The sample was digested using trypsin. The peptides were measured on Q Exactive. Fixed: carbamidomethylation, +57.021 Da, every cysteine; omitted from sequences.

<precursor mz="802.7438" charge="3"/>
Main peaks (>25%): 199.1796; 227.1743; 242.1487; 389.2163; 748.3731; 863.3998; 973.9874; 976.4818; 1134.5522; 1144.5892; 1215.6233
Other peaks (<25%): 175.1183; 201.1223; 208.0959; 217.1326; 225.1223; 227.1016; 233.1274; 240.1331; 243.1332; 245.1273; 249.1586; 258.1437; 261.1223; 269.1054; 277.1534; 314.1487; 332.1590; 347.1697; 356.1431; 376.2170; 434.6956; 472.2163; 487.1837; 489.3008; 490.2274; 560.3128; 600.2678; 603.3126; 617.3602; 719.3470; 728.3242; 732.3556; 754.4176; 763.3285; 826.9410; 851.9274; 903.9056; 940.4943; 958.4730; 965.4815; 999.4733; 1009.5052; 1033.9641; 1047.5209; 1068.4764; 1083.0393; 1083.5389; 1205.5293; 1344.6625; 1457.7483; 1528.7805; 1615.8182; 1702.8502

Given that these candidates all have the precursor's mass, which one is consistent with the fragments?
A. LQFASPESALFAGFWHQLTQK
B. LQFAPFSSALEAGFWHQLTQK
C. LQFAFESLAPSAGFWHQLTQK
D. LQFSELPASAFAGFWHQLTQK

Choice B, LQFAPFSSALEAGFWHQLTQK.

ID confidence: near certain, 99%
Peak labels: b2 at 242.1487, y17++ at 973.9874, b3 at 389.2163, y9 at 1144.5892, y10 at 1215.6233, y11 at 1344.6625, b2-NH3 at 225.1223, internal-PF-CO at 217.1326, y6 at 754.4176, y12 at 1457.7483, y7 at 940.4943, internal-PF at 245.1273, y3 at 376.2170, internal-PFS at 332.1590, y19++ M+1 at 1083.5389, internal-PFSSA at 490.2274, y18++ at 1009.5052, y2-NH3 at 258.1437, y15++ at 851.9274, y17-NH3++ at 965.4815, y5 at 617.3602, internal-QFA at 347.1697, y13 at 1528.7805, y19++ at 1083.0393, y15 at 1702.8502, internal-LE at 243.1332, internal-PFSSAL at 603.3126, internal-PFS-H2O at 314.1487, y14 at 1615.8182, y4 at 489.3008